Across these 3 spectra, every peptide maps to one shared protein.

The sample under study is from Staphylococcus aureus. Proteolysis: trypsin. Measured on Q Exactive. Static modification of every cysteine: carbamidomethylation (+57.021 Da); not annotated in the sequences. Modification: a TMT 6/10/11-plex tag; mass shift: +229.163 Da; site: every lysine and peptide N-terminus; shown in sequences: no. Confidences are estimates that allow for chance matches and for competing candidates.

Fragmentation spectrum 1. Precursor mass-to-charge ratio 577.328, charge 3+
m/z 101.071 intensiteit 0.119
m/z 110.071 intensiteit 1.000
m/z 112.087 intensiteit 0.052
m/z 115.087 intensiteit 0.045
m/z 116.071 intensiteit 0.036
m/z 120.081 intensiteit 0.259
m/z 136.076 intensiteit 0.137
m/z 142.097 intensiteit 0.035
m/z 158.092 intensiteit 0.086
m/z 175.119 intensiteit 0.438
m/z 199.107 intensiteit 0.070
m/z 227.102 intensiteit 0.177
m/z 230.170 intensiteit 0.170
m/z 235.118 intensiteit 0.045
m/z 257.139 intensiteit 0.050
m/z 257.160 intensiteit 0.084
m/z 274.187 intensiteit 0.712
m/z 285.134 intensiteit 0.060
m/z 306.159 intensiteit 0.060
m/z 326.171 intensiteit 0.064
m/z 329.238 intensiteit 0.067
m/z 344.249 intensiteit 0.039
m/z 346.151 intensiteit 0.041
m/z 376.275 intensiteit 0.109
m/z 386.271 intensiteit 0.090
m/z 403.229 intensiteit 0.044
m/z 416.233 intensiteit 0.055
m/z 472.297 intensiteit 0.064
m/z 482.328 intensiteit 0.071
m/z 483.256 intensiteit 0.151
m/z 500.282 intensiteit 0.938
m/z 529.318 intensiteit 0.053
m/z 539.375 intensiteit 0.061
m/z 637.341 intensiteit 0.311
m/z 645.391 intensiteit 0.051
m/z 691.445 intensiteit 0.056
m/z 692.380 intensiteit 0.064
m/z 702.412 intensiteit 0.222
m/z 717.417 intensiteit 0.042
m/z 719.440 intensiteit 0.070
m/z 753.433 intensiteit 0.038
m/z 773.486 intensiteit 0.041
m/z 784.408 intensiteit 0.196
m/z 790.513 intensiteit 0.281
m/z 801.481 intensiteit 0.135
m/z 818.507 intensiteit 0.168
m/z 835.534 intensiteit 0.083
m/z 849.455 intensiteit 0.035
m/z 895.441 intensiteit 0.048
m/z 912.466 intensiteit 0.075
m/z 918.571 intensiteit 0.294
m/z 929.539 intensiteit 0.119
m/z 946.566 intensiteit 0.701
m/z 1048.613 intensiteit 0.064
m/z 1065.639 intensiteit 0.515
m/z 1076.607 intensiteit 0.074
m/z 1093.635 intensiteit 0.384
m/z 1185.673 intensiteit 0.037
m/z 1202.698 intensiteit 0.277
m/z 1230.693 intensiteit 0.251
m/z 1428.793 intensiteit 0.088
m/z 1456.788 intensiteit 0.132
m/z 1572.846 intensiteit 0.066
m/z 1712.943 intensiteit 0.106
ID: RIYGVQFHPEVR
Estimated confidence: 99%
Peak annotations: 101.071 = imm(Q), 110.071 = imm(H), 112.087 = imm(R-NH3), 120.081 = imm(F), 136.076 = imm(Y), 158.092 = y1-NH3, 175.119 = y1, 199.107 = internal PE-CO, 227.102 = internal PE, 230.170 = whole tag, 235.118 = internal HP, 257.139 = internal FH-CO, 257.160 = y2-NH3, 274.187 = y2, 285.134 = internal FH, 326.171 = internal PEV, 386.271 = b1, 403.229 = y3, 482.328 = b2-NH3, 483.256 = y4-NH3, 500.282 = y4, 637.341 = y5, 645.391 = b3-NH3, 691.445 = a4, 702.412 = b4-NH3, 719.440 = b4, 784.408 = y6, 790.513 = a5, 801.481 = b5-NH3, 818.507 = b5, 895.441 = y7-NH3, 912.466 = y7, 918.571 = a6, 929.539 = b6-NH3, 946.566 = b6, 1065.639 = a7, 1076.607 = b7-NH3, 1093.635 = b7, 1202.698 = a8, 1230.693 = b8, 1428.793 = a10, 1456.788 = b10

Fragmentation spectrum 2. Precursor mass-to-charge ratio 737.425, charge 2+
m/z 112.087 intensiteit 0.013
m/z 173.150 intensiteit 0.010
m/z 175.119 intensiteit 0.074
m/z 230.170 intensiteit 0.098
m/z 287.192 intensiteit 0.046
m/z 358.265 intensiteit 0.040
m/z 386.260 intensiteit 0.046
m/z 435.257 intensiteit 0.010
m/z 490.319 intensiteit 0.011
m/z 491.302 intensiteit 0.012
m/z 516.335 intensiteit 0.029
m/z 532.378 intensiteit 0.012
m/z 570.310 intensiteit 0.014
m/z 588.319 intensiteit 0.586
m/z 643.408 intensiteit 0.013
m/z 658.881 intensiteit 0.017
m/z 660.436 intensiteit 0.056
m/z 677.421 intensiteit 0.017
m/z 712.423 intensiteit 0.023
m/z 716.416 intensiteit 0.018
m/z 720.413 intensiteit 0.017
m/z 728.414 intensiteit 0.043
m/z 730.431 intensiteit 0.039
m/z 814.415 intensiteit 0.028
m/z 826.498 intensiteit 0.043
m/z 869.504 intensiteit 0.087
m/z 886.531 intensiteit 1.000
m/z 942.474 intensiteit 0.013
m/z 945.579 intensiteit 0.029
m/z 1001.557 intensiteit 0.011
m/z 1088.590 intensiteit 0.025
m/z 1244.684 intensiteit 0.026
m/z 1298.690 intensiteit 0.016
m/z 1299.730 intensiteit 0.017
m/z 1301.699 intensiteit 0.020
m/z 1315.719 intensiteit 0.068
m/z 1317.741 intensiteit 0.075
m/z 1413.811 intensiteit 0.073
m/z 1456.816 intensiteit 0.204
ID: GVSDPEQKR
Estimated confidence: 99%
Peak annotations: 112.087 = imm(R-NH3), 175.119 = y1, 230.170 = whole tag, 287.192 = b1, 358.265 = a2, 386.260 = b2, 435.257 = y5-NH3^2+, 532.378 = y2, 570.310 = b4-H2O, 588.319 = b4, 643.408 = y3-NH3, 660.436 = y3, 712.423 = internal PEQK, 728.414 = precursor-H2O^2+, 814.415 = b6, 869.504 = y5-NH3, 886.531 = y5, 942.474 = b7, 1001.557 = y6, 1088.590 = y7, 1299.730 = b8

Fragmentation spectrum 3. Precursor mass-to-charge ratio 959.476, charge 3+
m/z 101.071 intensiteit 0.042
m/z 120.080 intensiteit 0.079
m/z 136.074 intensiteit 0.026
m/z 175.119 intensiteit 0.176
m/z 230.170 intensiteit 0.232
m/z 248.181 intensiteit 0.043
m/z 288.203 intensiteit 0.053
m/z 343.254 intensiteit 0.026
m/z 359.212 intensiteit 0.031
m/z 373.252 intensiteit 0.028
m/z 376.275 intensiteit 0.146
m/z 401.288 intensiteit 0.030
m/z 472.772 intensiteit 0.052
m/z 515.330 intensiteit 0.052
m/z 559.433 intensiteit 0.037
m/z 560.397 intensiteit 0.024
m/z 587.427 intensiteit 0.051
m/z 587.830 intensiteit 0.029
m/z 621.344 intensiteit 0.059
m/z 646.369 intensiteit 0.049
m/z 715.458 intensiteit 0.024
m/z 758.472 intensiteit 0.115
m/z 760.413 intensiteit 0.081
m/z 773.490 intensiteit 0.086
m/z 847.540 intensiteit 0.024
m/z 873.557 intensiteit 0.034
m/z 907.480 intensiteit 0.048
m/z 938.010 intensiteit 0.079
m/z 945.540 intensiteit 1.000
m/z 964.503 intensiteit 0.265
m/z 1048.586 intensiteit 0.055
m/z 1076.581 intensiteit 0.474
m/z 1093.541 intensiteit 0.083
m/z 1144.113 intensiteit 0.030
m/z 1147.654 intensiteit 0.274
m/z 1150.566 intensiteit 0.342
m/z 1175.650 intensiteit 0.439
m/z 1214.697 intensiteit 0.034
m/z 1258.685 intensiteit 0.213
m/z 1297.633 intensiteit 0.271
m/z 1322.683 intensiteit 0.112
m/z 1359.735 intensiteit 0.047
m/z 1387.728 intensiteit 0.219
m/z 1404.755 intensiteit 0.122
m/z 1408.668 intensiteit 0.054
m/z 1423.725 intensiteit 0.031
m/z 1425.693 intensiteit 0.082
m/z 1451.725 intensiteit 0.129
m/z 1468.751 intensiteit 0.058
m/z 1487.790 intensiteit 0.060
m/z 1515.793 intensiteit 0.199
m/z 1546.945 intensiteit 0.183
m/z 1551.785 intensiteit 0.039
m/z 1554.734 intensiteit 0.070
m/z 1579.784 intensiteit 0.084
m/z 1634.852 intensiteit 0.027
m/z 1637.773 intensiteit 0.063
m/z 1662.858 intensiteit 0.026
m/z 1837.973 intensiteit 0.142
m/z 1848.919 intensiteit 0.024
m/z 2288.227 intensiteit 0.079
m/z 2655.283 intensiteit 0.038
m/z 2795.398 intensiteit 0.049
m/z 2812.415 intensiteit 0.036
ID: KGEGDMVM[+15.9949]EQFGEGFNMNIIR
Estimated confidence: 98%
Peak annotations: 101.071 = imm(Q), 120.080 = imm(F), 175.119 = y1, 230.170 = whole tag, 288.203 = y2, 401.288 = y3, 515.330 = y4, 559.433 = a1, 587.427 = b1, 646.369 = y5, 760.413 = y6, 773.490 = b3, 907.480 = y7, 945.540 = b5, 964.503 = y8, 1048.586 = a6, 1076.581 = b6, 1093.541 = y9, 1147.654 = a7, 1150.566 = y10, 1175.650 = b7, 1258.685 = b8-CH4SO, 1297.633 = y11, 1322.683 = b8, 1387.728 = b9-CH4SO, 1408.668 = y12-NH3, 1423.725 = a9, 1425.693 = y12, 1451.725 = b9, 1515.793 = b10-CH4SO, 1551.785 = a10, 1554.734 = y13, 1579.784 = b10, 1637.773 = y14-CH4SO, 1662.858 = b11-CH4SO, 1848.919 = b13-CH4SO

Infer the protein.
GMP synthase [glutamine-hydrolyzing] (guaA, P64296).

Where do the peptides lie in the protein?
RIYGVQFHPEVR (165-176), KGEGDMVMEQFGEGFNMNIIR (258-278), GVSDPEQKR (291-299).

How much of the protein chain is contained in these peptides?
covered=42; length=513 residues; coverage=8%